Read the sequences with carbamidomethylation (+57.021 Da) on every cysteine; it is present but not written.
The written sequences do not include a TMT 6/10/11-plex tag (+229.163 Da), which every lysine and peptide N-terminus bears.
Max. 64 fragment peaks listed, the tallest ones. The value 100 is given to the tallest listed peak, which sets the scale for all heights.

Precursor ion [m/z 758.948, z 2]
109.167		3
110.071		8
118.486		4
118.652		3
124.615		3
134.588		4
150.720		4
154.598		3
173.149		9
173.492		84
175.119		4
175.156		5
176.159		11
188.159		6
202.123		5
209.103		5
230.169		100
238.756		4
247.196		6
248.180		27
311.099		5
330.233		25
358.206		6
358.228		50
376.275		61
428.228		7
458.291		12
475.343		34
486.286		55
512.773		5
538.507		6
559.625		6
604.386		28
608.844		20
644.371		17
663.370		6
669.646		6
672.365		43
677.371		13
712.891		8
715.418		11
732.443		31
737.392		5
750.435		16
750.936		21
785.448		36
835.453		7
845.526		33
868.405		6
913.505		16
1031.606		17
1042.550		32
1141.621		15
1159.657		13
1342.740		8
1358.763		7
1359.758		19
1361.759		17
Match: QQWLQEVK (prob. 0.99)
Calculated mass: 1515.8815 Da
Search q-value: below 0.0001
Precursor neutral mass: 1515.881 Da
Peaks accounted for: 230.169: tag ion; 376.275: y1; 486.286: b2; 358.228: b1; 672.365: b3; 785.448: b4; 475.343: y2; 845.526: y5; 1042.550: b6; 732.443: y4; 604.386: y3; 330.233: a1; 750.936: precursor-NH3^2+i; 644.371: a3; 1031.606: y6; 913.505: b5; 750.435: precursor-NH3^2; 1141.621: b7; 1159.657: y7; 458.291: a2; 715.418: y4-NH3; 428.228: internal QWL

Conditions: Material from Sus scrofa domesticus was analysed. Experimental condition: strain: Large White; material: myocardial tissue. Enzyme used for proteolysis: trypsin. These are HCD spectra acquired on Orbitrap Fusion.